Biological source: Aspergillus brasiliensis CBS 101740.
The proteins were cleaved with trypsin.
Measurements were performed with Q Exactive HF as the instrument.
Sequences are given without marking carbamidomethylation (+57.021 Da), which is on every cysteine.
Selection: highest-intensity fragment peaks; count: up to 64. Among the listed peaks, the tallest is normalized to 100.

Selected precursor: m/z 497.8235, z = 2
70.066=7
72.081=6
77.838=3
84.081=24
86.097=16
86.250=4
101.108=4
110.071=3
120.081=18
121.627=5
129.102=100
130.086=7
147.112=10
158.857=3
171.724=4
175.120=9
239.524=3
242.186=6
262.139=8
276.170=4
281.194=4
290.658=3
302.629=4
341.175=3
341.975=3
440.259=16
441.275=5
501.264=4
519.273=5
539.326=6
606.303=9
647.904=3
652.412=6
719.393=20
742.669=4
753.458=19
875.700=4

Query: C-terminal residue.
The residue is arginine (R).

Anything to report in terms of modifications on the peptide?
The answer is no.

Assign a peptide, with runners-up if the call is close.
LKTLVPAPR, very strong, 99%

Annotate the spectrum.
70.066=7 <imm(P)>
72.081=6 <imm(V)>
77.838=3 <unassigned>
84.081=24 <imm(K-NH3)>
86.097=16 <imm(L/I)>
86.250=4 <unassigned>
101.108=4 <imm(K)>
110.071=3 <unassigned>
120.081=18 <unassigned>
121.627=5 <unassigned>
129.102=100 <unassigned>
130.086=7 <unassigned>
147.112=10 <unassigned>
158.857=3 <unassigned>
171.724=4 <unassigned>
175.120=9 <y1>
239.524=3 <unassigned>
242.186=6 <b2>
262.139=8 <unassigned>
276.170=4 <unassigned>
281.194=4 <unassigned>
290.658=3 <unassigned>
302.629=4 <unassigned>
341.175=3 <unassigned>
341.975=3 <unassigned>
440.259=16 <y4>
441.275=5 <y8(2+)>
501.264=4 <unassigned>
519.273=5 <unassigned>
539.326=6 <y5>
606.303=9 <unassigned>
647.904=3 <unassigned>
652.412=6 <y6>
719.393=20 <unassigned>
742.669=4 <unassigned>
753.458=19 <y7>
875.700=4 <unassigned>

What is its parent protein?
40S ribosomal protein S27 (ASPBRDRAFT_191493, A0A1L9V2T0), residues 417 to 425.

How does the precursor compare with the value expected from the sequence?
Error in ppm: -1.1 (calculated m/z 497.8240).

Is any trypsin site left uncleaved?
1 skipped, after K2.

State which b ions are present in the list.
b2.